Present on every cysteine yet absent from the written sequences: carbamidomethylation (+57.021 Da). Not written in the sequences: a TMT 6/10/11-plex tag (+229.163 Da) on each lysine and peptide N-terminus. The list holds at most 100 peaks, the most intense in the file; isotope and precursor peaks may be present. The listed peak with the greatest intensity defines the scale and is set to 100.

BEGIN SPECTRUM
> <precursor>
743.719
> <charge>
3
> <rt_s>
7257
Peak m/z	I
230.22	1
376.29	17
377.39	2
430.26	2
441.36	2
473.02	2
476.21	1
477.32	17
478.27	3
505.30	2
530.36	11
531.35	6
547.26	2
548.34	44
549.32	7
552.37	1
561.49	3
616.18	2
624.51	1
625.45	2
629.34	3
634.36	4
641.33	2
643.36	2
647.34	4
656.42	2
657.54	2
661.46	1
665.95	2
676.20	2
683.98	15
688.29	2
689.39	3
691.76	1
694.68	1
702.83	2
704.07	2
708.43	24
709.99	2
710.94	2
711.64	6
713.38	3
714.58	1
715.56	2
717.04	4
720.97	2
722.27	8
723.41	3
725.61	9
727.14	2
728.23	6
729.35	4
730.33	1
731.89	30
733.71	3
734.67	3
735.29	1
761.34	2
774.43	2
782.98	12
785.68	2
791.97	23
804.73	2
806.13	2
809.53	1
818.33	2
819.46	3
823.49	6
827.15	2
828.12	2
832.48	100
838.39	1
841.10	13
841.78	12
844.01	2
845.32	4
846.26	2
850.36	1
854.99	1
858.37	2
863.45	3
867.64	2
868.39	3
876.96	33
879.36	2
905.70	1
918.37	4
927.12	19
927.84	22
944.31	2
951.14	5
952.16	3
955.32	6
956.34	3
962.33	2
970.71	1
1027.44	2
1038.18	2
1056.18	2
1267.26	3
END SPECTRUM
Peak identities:
m/z 376.29: y_1
m/z 477.32: y_2
m/z 548.34: y_3
m/z 647.34: y_4
m/z 863.45: y_6
m/z 713.38: y_11²⁺
m/z 634.36: b_9²⁺
m/z 683.98: b_10²⁺
m/z 791.97: b_12²⁺
m/z 876.96: b_14²⁺
m/z 927.84: b_15²⁺
m/z 530.36: y_3-H2O
m/z 629.34: y_4-H2O
m/z 625.45: b_9-H2O²⁺
m/z 782.98: b_12-H2O²⁺
m/z 832.48: b_13-H2O²⁺
m/z 841.10: y_13-H2O²⁺ or b_13²⁺
m/z 377.39: y_1 isotope
m/z 478.27: y_2 isotope
m/z 549.32: y_3 isotope
Top hit: GEN(+0.98)SWFSTQVDTVATK (confidence 0.95)
Modifications: deamidation on N3; Calculated mass: 2228.1367 Da; Matched intensity: 55%; Source protein: Amino acid transporter heavy chain SLC3A2 (SLC3A2, P08195); Residues: 314-329; Order not shown by the fragments: G1-W5, F6-Q9, D11-T12

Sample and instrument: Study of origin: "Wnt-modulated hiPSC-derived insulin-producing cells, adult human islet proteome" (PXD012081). Sample from Homo sapiens. Proteins were subjected to digestion with trypsin. Spectra were acquired by CID fragmentation; the instrument was Orbitrap Fusion. Expect fragment mass errors of up to 0.5 m/z.